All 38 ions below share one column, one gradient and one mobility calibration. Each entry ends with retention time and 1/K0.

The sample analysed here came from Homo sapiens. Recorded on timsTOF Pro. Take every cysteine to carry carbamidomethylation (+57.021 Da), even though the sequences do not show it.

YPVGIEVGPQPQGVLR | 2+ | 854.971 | 65.2 min | 1.093
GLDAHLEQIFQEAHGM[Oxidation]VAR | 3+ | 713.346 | 67.2 min | 0.977
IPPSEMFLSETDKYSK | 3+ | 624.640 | 57.3 min | 0.878
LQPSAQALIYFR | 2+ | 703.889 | 69.5 min | 0.987
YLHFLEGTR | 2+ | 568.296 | 42.9 min | 0.917
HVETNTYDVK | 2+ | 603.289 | 18.2 min | 0.947
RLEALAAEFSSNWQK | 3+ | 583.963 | 62.7 min | 0.890
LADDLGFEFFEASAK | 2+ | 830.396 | 88.2 min | 1.037
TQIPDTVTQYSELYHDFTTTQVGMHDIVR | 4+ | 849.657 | 85.9 min | 1.027
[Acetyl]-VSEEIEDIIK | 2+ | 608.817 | 88.9 min | 0.907
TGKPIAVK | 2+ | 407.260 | 1.5 min | 0.822
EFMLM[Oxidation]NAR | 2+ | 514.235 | 40.2 min | 0.857
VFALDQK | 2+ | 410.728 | 34.7 min | 0.780
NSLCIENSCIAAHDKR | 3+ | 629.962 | 31.5 min | 0.860
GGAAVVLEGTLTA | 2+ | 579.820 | 69.4 min | 0.896
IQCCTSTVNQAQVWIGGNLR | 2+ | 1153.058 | 66.4 min | 1.244
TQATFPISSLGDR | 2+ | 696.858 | 57.0 min | 0.982
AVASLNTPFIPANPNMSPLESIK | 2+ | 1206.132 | 88.4 min | 1.217
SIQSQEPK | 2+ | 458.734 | 12.0 min | 0.806
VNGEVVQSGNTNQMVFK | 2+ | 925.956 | 46.8 min | 1.106
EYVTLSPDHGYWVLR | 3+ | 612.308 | 69.7 min | 0.893
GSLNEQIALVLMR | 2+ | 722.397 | 81.8 min | 0.989
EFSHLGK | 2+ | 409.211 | 15.5 min | 0.762
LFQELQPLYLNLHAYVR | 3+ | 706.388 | 88.3 min | 0.968
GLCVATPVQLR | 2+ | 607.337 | 55.9 min | 0.926
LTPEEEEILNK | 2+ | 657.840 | 45.9 min | 0.946
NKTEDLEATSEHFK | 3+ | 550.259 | 29.0 min | 0.858
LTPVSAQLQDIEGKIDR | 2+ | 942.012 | 60.3 min | 1.122
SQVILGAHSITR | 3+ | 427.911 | 34.7 min | 0.788
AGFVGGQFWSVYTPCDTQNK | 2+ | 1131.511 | 78.9 min | 1.213
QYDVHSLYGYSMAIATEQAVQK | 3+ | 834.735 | 74.9 min | 1.079
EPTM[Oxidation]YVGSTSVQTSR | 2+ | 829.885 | 34.3 min | 1.033
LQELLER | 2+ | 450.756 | 37.8 min | 0.817
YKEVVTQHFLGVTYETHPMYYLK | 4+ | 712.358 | 63.6 min | 1.000
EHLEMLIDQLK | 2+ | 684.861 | 63.7 min | 0.994
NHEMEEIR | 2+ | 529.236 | 17.5 min | 0.866
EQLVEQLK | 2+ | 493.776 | 46.7 min | 0.850
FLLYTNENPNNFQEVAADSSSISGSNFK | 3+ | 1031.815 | 81.1 min | 1.085